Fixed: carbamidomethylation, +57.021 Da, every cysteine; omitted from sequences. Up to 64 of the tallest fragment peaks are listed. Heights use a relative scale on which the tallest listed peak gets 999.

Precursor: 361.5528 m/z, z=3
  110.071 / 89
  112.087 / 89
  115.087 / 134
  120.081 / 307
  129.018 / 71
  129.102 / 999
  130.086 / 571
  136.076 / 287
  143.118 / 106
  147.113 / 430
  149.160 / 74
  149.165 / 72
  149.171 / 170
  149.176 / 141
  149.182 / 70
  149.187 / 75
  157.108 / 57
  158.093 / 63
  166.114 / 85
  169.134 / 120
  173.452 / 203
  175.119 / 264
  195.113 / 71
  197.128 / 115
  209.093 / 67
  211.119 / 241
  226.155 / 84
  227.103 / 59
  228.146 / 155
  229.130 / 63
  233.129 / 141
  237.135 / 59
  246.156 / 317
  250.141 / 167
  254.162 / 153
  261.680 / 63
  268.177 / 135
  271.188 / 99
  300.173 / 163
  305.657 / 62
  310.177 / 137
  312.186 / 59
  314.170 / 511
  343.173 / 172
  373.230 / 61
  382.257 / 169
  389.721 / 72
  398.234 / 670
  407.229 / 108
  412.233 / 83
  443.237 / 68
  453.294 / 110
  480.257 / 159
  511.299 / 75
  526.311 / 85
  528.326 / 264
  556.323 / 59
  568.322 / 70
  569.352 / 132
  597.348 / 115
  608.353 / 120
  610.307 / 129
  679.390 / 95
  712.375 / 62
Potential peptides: {"ARN(deam)RQPVLK": "near certain"}
Monoisotopic mass: 1081.6356 Da; Backbone bonds with an ion: 6 of 8; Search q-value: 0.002
Annotation:
  112.087 immonium R-NH3
  129.102 y1-H2O
  130.086 y1-NH3
  147.113 y1
  211.119 b2-NH3
  228.146 b2
  250.141 b4++
  305.657 b5-NH3++
  314.170 b5++
  343.173 b3
  412.233 b7++
  610.307 b5-NH3

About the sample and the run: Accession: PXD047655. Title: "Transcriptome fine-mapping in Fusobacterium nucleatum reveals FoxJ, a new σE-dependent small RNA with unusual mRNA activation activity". Derived from Fusobacterium nucleatum subsp. nucleatum ATCC 23726. Protease used: trypsin. The mass spectrometer used was Orbitrap Fusion, with HCD as the fragmentation method.